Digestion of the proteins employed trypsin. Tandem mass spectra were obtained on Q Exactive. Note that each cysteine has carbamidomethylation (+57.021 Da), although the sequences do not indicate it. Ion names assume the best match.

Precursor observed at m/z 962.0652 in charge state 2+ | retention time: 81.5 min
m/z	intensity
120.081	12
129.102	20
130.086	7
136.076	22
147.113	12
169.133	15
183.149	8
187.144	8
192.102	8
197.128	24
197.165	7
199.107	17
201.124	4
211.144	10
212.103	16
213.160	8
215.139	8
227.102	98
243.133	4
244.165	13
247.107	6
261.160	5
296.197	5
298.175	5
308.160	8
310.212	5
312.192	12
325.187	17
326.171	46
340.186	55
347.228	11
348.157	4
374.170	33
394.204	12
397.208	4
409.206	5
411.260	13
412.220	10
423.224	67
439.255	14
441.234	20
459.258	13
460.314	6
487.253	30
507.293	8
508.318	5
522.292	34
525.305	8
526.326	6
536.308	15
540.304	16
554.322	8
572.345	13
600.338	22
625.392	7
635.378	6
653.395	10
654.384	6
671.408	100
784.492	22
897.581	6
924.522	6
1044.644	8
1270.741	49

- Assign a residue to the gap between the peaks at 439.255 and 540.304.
  A difference of 101.049 is observed; it matches threonine (T), residue mass 101.048.

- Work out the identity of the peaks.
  {"120.081": "Imm-F", "129.102": "y1-H2O", "130.086": "y1-NH3", "147.113": "y1", "169.133": "a2", "197.128": "b2", "298.175": "a3", "308.160": "b3-H2O", "312.192": "int(TIP)", "325.187": "int(LPN)", "326.171": "b3", "340.186": "int(PEI)", "347.228": "y3", "374.170": "int(PEF)", "411.260": "a4", "412.220": "int(PNLS)", "439.255": "b4", "441.234": "int(PEIT)", "460.314": "y4", "487.253": "int(IPEF)", "522.292": "b5-H2O", "525.305": "int(PNLSL)", "540.304": "b5", "554.322": "int(PEITI)", "600.338": "int(PEFIL)", "635.378": "b6-H2O", "654.384": "y6-NH3", "671.408": "y6", "784.492": "y7", "897.581": "y8", "1044.644": "y9", "1270.741": "y11"}

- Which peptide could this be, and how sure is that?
    VPEITIPEFILPNLSLK, secure, 99%

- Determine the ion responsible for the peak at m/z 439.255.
  For m/z 439.255, the assignment is b4: the first 4 residues (VPEI), charge 1+.

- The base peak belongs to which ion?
  The ion observed at m/z 671.408 is y6. It represents the last 6 residues (PNLSLK), charge 1+.

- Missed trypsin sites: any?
  Zero.

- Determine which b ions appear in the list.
  b2, b3, b4 and b5.